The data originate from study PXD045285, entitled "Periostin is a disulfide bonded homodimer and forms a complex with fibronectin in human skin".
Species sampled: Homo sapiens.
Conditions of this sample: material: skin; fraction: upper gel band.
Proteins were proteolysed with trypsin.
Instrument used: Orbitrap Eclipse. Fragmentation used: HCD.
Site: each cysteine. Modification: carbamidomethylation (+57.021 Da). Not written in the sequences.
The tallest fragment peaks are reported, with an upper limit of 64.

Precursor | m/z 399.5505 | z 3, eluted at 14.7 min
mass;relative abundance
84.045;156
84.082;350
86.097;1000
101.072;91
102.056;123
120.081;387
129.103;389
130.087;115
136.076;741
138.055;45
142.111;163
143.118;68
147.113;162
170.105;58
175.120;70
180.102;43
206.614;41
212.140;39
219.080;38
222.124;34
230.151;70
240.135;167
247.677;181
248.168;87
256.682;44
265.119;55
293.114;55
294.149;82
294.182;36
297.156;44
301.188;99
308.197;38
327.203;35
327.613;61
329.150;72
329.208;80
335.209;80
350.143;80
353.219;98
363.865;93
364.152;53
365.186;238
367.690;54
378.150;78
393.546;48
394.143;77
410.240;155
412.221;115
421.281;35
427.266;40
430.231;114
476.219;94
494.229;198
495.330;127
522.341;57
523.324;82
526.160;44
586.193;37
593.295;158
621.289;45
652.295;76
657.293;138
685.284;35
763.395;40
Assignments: [(147.113, "y1"), (294.149, "y2"), (365.186, "y3"), (494.229, "y4"), (657.293, "y5"), (329.150, "y5^2"), (427.266, "b4"), (129.103, "y1-H2O"), (130.087, "y1-NH3"), (230.151, "y2-CH4SO"), (301.188, "y3-CH4SO"), (430.231, "y4-CH4SO"), (476.219, "y4-H2O"), (593.295, "y5-CH4SO"), (763.395, "y7-CH4SO"), (240.135, "b2-NH3"), (353.219, "b3-NH3"), (410.240, "b4-NH3"), (522.341, "b5-H2O"), (523.324, "b5-NH3"), (101.072, "a1"), (393.546, "parent-H2O^3"), (219.080, "internal-AM(ox)"), (265.119, "internal-YE-CO"), (293.114, "internal-YE"), (364.152, "internal-YEA"), (84.045, "immonium E-H2O"), (84.082, "immonium K-NH3"), (86.097, "immonium L/I"), (102.056, "immonium E"), (136.076, "immonium Y")]
Proposed peptide: QKLGIYEAM(ox)K (prob. 99%)
Chemical formula: C53H89N13O16S; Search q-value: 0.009; Measured neutral mass: 1195.630 Da; Stretches of unproven order: Q1-G4